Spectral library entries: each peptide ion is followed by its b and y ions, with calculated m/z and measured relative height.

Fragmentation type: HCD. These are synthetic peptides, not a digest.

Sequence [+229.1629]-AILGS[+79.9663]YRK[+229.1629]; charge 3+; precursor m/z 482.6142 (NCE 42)
266.692 5 y2²⁺
301.207 100 b1
348.224 25 y3²⁺
376.276 74 y1
414.291 93 b2
527.375 36 b3
584.397 14 b4

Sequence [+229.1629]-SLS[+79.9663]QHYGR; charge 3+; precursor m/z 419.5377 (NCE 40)
175.119 40 y1
232.140 36 y2
266.635 22 y4²⁺
317.202 50 b1
395.204 100 y3
430.286 14 b2
532.263 26 y4

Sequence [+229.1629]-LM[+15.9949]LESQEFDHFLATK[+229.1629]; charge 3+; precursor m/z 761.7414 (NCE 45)
343.254 76 b1
376.276 81 y1
473.290 3 y6²⁺
477.323 83 y2
490.290 43 b2
548.361 100 y3
603.374 23 b3
661.445 78 y4
732.416 29 b4
808.513 35 y5
819.448 11 b5
945.572 5 y6
947.507 9 b6
1060.599 3 y7
1076.550 7 b7
1338.645 5 b9

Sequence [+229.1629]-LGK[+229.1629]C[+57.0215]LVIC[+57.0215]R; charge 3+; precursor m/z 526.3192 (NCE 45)
175.119 94 y1
274.155 2 y4²⁺
335.150 21 y2
343.254 23 b1
379.270 50 b3²⁺
400.276 10 b2
448.234 20 y3
459.286 100 b4²⁺
515.828 78 b5²⁺
547.302 22 y4
565.362 32 b6²⁺
589.341 3 y7²⁺
617.852 18 y8²⁺
621.904 3 b7²⁺
660.386 25 y5
757.534 1 b3
820.417 20 y6
917.564 2 b4
1030.648 2 b5
1177.675 2 y7
1234.696 3 y8

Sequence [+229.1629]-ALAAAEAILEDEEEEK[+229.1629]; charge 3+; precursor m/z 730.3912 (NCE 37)
301.207 3 b1
376.276 39 y1
414.291 3 b2
485.328 11 b3
505.318 34 y2
556.366 28 b4
627.403 34 b5
634.361 32 y3
756.445 56 b6
763.404 23 y4
827.482 100 b7
892.446 13 y5
940.567 30 b8
1007.473 21 y6
1053.651 4 b9
1136.516 16 y7
1182.693 2 b10
1249.600 9 y8
1297.720 1 b11

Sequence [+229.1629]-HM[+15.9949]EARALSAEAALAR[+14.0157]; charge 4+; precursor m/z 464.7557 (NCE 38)
184.118 5 b1²⁺
187.132 6 y3²⁺
189.135 59 y1
222.650 2 y4²⁺
257.636 3 b2²⁺
258.169 1 y5²⁺
260.172 77 y2
314.499 3 b6³⁺
322.157 3 b3²⁺
352.194 3 b7³⁺
367.229 19 b1
373.256 100 y3
381.204 5 b8³⁺
404.883 2 b9³⁺
435.726 7 b5²⁺
444.293 98 y4
448.253 2 y13³⁺
471.245 8 b6²⁺
515.330 72 y5
527.787 15 b7²⁺
571.303 57 b8²⁺
606.821 49 b9²⁺
643.307 5 b3
644.373 14 y6
671.343 68 b10²⁺
706.861 13 b11²⁺
742.380 4 b12²⁺

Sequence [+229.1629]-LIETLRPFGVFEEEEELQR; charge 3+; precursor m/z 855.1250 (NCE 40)
175.119 100 y1
303.178 13 y2
343.254 68 b1
416.262 42 y3
456.338 34 b2
478.311 19 b6²⁺
526.837 1 b7²⁺
545.304 31 y4
585.381 50 b3
600.371 2 b8²⁺
628.882 8 b9²⁺
674.347 25 y5
678.416 15 b10²⁺
686.429 48 b4
751.950 13 b11²⁺
799.513 19 b5
803.389 21 y6
804.881 2 y13²⁺
816.472 24 b12²⁺
880.993 25 b13²⁺
882.931 2 y14²⁺
932.432 22 y7
945.514 25 b14²⁺
955.614 4 b6
989.997 11 y16²⁺
1010.035 24 b15²⁺
1054.518 6 y17²⁺
1061.475 16 y8
1074.557 16 b16²⁺
1111.060 11 y18²⁺
1131.099 2 b17²⁺
1195.128 8 b18²⁺
1199.735 1 b8
1208.543 24 y9
1307.611 7 y10
1355.825 1 b10
1364.633 16 y11
1511.701 6 y12
1608.754 30 y13

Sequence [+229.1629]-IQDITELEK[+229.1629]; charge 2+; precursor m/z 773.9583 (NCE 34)
343.254 57 b1
376.276 64 y1
471.313 23 b2
505.318 22 y2
586.340 100 b3
618.402 31 y3
699.424 24 b4
747.445 18 y4
800.472 17 b5
848.493 36 y5
929.514 28 b6
961.577 45 y6
1042.598 14 b7
1076.604 18 y7
1171.641 20 b8
1204.662 26 y8

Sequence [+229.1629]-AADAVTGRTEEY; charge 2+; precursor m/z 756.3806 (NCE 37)
182.081 9 y1
301.207 33 b1
311.124 3 y2
372.244 14 b2
486.277 21 b8²⁺
487.271 83 b3
536.801 4 b9²⁺
558.308 49 b4
601.322 13 b10²⁺
657.377 55 b5
665.844 17 b11²⁺
697.315 4 y5
754.337 9 y6
758.425 19 b6
815.446 10 b7
855.384 15 y7
1025.490 100 y9
1140.517 15 y10
1211.554 29 y11